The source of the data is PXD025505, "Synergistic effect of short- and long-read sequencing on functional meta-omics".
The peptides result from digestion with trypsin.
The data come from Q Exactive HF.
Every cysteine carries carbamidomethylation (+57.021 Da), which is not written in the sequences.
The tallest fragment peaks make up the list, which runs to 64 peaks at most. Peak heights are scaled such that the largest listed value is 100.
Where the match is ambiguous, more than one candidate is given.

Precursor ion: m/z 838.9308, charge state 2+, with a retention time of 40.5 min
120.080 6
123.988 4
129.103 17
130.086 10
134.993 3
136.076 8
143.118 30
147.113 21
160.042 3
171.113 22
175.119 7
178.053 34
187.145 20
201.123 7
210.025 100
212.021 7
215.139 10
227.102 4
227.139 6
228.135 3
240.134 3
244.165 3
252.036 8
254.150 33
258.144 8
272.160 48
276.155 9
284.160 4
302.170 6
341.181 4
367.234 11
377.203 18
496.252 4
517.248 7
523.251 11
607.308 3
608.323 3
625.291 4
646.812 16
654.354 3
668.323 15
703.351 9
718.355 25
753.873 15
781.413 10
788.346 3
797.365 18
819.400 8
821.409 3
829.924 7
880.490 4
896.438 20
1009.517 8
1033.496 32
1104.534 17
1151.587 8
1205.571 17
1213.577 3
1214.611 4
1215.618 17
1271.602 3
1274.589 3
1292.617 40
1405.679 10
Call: GITISTAHVEYQTEK - 99%
Modifications: none
Chemical formula: C73H117N19O26
Explained intensity: 64%
Bond coverage: 12 of 14
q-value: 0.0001
Observed mass: 1675.847 Da
Interpreted peaks:
y1-H2O+: 129.103
y1-NH3+: 130.086
Y immonium: 136.076
a2+: 143.118
y1+: 147.113
b2+: 171.113
int(IT-CO): 187.145
int(IS): 201.123
int(IT): 215.139
a3+: 244.165
b3-H2O+: 254.150
y2-H2O+: 258.144
b3+: 272.160
y2+: 276.155
int(TIS-H2O): 284.160
int(TIS): 302.170
b4-H2O+: 367.234
y3+: 377.203
y8++: 517.248
y11++: 646.812
y5+: 668.323
y12++: 703.351
y13++: 753.873
b8+: 781.413
y6+: 797.365
p-H2O++: 829.924
b9+: 880.490
y7+: 896.438
b10+: 1009.517
y8+: 1033.496
y9+: 1104.534
y10+: 1205.571
y11-H2O+: 1274.589
y11+: 1292.617
y12+: 1405.679